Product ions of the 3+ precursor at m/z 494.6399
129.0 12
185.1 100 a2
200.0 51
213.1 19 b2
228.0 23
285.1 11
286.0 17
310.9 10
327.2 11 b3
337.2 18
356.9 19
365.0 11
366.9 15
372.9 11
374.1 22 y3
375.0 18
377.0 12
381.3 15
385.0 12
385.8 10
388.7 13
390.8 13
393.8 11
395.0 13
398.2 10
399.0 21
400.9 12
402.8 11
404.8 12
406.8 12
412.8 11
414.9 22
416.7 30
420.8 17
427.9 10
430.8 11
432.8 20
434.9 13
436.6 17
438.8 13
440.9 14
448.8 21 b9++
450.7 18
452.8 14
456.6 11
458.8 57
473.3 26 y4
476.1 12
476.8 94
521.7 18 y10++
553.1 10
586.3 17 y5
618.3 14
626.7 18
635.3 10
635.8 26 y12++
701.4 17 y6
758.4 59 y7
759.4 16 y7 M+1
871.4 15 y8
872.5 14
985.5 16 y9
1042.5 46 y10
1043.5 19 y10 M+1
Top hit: VINLGNLGDIVKVK 0.99
Mods: none
Formula: C67H120N18O19
Precursor error: +0.1 ppm
Matched intensity: 35%
Bonds covered: 10 of 13
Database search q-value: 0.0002
From protein: Large ribosomal subunit protein bL9 (rplI, Q0K9E8)
Protein positions: 9-22
Organism: Cupriavidus necator

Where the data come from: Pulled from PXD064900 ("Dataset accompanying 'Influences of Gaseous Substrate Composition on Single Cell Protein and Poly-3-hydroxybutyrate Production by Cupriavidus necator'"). The sample under study is from Cupriavidus necator H16. Cupriavidus necator was grown in bioreactors on different H2:CO2 gas ratios (1:1, 3:1, 8:1) to study single cell protein and PHB production. Cell pellets were sampled on days 0, 1 and 7 for label-free proteomics to compare protein expression across gas ratios and time. Experimental condition: strain: H16 (ATCC 17699); material: cell pellet; medium: defined minimal medium DSM 55 modified. The peptides result from digestion with trypsin. Mass spectrometer used: Orbitrap Fusion Lumos. Fragment m/z values are accurate only to about 0.5.